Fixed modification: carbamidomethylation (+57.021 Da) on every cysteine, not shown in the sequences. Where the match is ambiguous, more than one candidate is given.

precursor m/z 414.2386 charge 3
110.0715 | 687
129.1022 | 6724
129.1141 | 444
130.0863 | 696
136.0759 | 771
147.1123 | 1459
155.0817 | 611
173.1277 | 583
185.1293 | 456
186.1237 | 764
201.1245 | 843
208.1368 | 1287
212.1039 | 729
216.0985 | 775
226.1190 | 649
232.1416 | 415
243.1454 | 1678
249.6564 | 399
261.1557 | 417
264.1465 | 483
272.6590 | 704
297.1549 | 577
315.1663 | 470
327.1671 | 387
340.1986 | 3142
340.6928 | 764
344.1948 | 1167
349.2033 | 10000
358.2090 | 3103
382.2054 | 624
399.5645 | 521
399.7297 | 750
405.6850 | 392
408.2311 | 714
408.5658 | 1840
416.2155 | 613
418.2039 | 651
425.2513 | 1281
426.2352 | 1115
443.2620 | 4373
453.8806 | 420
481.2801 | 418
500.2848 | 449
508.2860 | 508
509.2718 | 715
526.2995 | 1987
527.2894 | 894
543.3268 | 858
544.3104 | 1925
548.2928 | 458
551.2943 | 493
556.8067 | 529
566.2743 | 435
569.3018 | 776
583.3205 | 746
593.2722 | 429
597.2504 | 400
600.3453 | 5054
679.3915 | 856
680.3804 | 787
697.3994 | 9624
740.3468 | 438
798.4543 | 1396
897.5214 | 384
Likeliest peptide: KNTVTPGGKPNK
ID confidence: 0.99
Modified residues: none; Theoretical neutral mass: 1239.6935 Da; Error: +0.4 ppm; Matched intensity: 85%; Bond coverage: 10 of 11; Observed mass: 1239.694 Da; Order not shown by the fragments: G8-K9
Annotated peaks: y1-H2O at 129.10, y1-NH3 at 130.09, y1 at 147.11, internal PG at 155.08, internal TV-CO at 173.13, internal GK at 186.12, internal TV at 201.12, internal PN at 212.10, internal NT at 216.10, b2-NH3 at 226.12, b2 at 243.15, y2 at 261.16, b5-NH3++ at 264.15, b5++ at 272.66, internal NTV-H2O at 297.15, internal NTV at 315.17, b3-NH3 at 327.17, y3-H2O at 340.20, b7-H2O++ at 340.69, b3 at 344.19, y7++ at 349.20, y3 at 358.21, y8++ at 399.73, p-H2O+++ at 408.23, p-NH3+++ at 408.57, internal NTVT at 416.22, b4-H2O at 425.25, b4-NH3 at 426.24, b4 at 443.26, b5-H2O at 526.30, b5-NH3 at 527.29, y5 at 543.33, b5 at 544.31, y11-NH3++ at 548.29, internal PGGKPN at 551.29, y11++ at 556.81, y6-NH3 at 583.32, y6 at 600.35, b7-H2O at 680.38, y7 at 697.40, y8 at 798.45, y9 at 897.52

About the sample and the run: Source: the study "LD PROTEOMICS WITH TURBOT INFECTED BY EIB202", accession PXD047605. Derived from Scophthalmus maximus. Proteolytic enzyme: trypsin. MS/MS on Q Exactive HF, fragmentation by HCD.